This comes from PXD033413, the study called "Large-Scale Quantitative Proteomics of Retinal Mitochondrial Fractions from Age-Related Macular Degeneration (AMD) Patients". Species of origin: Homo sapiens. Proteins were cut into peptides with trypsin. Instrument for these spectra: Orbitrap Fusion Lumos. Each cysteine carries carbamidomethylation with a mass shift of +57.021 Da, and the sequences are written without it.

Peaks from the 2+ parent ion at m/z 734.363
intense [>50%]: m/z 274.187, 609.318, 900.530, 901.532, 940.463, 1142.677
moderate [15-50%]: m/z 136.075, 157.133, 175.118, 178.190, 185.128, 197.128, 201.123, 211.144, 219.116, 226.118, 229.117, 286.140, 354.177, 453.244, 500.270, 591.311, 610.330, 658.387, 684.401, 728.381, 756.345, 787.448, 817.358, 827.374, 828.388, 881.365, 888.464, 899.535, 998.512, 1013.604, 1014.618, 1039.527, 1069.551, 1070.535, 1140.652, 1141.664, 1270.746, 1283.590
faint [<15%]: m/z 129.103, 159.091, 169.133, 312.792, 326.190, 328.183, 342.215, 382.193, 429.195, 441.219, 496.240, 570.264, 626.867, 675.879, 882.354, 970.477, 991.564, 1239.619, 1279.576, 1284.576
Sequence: LAEDVLAWEHER (prob. 99%)
Modified residues: none
Calculated monoisotopic mass: 1466.7154 Da
Matched intensity: 19%
Bonds covered: 8 of 11
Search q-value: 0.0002
Source protein: BOS complex subunit NCLN (NCLN, Q969V3)
Residues: 363-374
Termini: one end was not made by the enzyme
Labelled peaks: 157.13: a2, 159.09: imm. W, 175.12: y1, 185.13: b2, 429.20: b4, 441.22: y3, 570.26: y4, 756.35: y5, 827.37: y6, 940.46: y7, 1039.53: y8, 1283.59: y10